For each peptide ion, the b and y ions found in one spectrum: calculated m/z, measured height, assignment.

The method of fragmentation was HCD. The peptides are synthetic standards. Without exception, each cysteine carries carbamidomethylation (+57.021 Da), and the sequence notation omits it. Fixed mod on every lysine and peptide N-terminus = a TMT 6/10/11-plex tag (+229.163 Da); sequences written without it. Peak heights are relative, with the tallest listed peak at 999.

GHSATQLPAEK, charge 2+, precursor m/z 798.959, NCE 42
673.408 <999> y4
811.426 <619> b6
376.276 <410> y1
511.283 <350> b3
424.251 <330> b2
287.192 <300> b1
582.320 <260> b4
683.367 <240> b5
924.510 <200> b7
786.492 <190> y5
505.318 <140> y2
1015.599 <70> y7
576.355 <60> y3
1086.636 <50> y8

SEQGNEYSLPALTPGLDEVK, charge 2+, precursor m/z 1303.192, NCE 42
376.276 <999> y1
874.410 <899> b6
986.572 <749> y7
446.245 <669> b2
604.387 <639> y3
1124.506 <529> b8
475.344 <509> y2
745.368 <509> b5
1037.474 <480> b7
574.303 <420> b3
317.202 <340> b1
631.325 <290> b4
719.414 <230> y4
1237.590 <180> b9
1087.620 <110> y8
832.498 <100> y5
889.519 <100> y6
1368.794 <90> y11
1200.704 <30> y9
1405.680 <30> b11

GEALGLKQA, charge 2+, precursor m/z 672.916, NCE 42
416.234 <999> b2
487.271 <849> b3
657.377 <729> b5
600.355 <509> b4
575.371 <450> y3
745.477 <370> y5
287.192 <360> b1
770.461 <350> b6
564.363 <340> b7++
858.561 <160> y6
628.392 <130> b8++
929.598 <130> y7
688.456 <120> y4
218.114 <40> y2
1058.641 <40> y8

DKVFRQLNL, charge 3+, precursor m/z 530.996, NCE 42
401.265 <999> b3++
552.850 <835> b5++
474.800 <805> b4++
345.197 <552> b1
487.287 <373> y4
623.895 <328> y8++
351.731 <313> b2++
246.145 <194> y2
132.102 <164> y1
616.879 <149> b6++
643.389 <149> y5
790.457 <104> y6
889.525 <89> y7
673.421 <75> b7++
730.443 <45> b8++
948.592 <30> b4
445.266 <15> y7++

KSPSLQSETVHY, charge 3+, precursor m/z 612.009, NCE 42
550.347 <999> b6++
658.385 <739> b8++
319.140 <699> y2
593.863 <589> b7++
429.776 <579> b4++
486.318 <470> b5++
708.909 <250> b9++
182.081 <180> y1
587.428 <160> b1
337.734 <140> b2++
294.218 <100> b1++
674.460 <90> b2
971.629 <90> b5
858.545 <70> b4
1099.688 <50> b6
386.260 <40> b3++
418.208 <30> y3
1186.720 <20> b7
1315.762 <20> b8

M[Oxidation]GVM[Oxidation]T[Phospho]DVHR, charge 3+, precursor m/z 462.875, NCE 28
533.295 <999> b3
411.246 <500> y3
312.178 <460> y2
434.227 <460> b2
175.119 <330> y1
526.273 <320> y4
206.127 <220> y3++
427.665 <140> y6++
263.640 <130> y4++
377.206 <90> b1
156.593 <80> y2++
680.331 <70> b4
976.372 <40> b6
854.323 <30> y6
354.147 <20> y5++
606.753 <20> b8++
707.287 <20> y5
1075.440 <10> b7

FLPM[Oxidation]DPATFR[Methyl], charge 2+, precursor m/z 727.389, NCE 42
605.341 <999> y5
377.239 <869> b1
490.323 <420> b2
189.135 <310> y1
336.203 <70> y2
437.251 <20> y3
720.367 <20> y6
849.438 <20> b5
508.288 <10> y4

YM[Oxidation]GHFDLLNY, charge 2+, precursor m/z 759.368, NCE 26
555.268 <999> b7++
498.726 <819> b6++
668.831 <460> b9++
611.810 <400> b8++
637.319 <180> y5
734.349 <110> b4
1109.529 <100> b7
1222.613 <100> b8
296.124 <90> y2
996.445 <90> b6
881.418 <60> b5
441.212 <50> b5++
409.208 <30> y3
522.292 <10> y4
540.269 <10> b2
597.290 <10> b3